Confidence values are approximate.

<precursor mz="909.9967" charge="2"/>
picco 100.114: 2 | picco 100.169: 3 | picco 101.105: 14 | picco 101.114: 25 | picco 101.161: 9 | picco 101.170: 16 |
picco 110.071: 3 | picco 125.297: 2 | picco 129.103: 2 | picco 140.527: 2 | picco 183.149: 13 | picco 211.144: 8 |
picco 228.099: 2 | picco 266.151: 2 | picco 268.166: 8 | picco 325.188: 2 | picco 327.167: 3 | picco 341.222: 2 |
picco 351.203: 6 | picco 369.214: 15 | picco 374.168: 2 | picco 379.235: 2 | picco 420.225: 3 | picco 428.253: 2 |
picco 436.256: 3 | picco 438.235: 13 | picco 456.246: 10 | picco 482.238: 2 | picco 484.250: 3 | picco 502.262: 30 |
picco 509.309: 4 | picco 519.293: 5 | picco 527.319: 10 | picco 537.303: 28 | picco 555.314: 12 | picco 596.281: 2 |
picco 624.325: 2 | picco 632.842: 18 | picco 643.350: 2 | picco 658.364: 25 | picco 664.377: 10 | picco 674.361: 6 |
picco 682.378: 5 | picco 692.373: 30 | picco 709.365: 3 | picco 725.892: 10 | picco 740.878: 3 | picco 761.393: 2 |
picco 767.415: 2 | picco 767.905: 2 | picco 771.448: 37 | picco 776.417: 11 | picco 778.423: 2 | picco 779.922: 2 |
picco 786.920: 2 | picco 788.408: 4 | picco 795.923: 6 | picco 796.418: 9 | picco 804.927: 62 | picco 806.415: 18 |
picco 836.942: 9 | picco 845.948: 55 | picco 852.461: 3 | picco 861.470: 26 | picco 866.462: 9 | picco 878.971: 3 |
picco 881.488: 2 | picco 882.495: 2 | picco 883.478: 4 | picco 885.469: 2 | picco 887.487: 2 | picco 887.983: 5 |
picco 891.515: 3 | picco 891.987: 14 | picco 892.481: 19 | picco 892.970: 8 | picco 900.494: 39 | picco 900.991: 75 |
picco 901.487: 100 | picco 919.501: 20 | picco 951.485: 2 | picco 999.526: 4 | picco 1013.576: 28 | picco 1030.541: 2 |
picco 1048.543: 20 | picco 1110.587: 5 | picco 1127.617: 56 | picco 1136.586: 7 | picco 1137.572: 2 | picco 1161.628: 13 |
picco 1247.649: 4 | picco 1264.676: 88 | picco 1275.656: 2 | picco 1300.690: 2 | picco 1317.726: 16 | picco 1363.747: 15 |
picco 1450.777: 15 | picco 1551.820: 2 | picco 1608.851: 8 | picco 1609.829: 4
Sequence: PLGTSVHNIEIRPGSGGK
Probability: 0.99
PTMs: none | Elemental formula: C78H131N25O25 | Calculated mass: 1817.9748 Da | Share of listed intensity explained: 78% | Bonds covered: 14 of 17 | Termini: one end was not made by the enzyme
Peak assignments:
  110.071 imm. H
  129.103 y1-H2O
  183.149 a2
  211.144 b2
  268.166 b3
  351.203 b4-H2O
  369.214 b4
  428.253 a5
  438.235 b5-H2O
  456.246 b5
  484.250 y6-H2O
  502.262 y6
  527.319 a6
  537.303 b6-H2O
  555.314 b6
  624.325 y12-NH3^2
  632.842 y12^2
  658.364 y7
  664.377 a7
  674.361 b7-H2O
  682.378 y13^2
  692.373 b7
  725.892 y14^2
  767.415 y15-H2O^2
  767.905 y15-NH3^2
  771.448 y8
  776.417 y15^2
  778.423 a8
  779.922 b15^2
  788.408 b8-H2O
  795.923 y16-H2O^2
  796.418 y16-NH3^2
  804.927 y16^2
  806.415 b8
  836.942 b17^2
  852.461 y17-H2O^2
  861.470 y17^2
  900.494 y9
  900.991 p-H2O^2
  901.487 p-NH3^2
  919.501 b9
  1013.576 y10
  1030.541 b10-H2O
  1048.543 b10
  1110.587 y11-NH3
  1127.617 y11
  1161.628 b11
  1247.649 y12-NH3
  1264.676 y12
  1317.726 b12
  1363.747 y13
  1450.777 y14
  1551.820 y15
  1608.851 y16

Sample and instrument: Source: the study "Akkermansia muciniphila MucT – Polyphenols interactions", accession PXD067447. Origin (species): Akkermansia muciniphila ATCC BAA-835. Recorded for this sample: strain: MucT (ATCC BAA-835); material: cells; medium: basal medium; treatment: vehicle control; time: 21 h. Peptides were produced with trypsin as the protease. These are HCD spectra acquired on Orbitrap Exploris 480.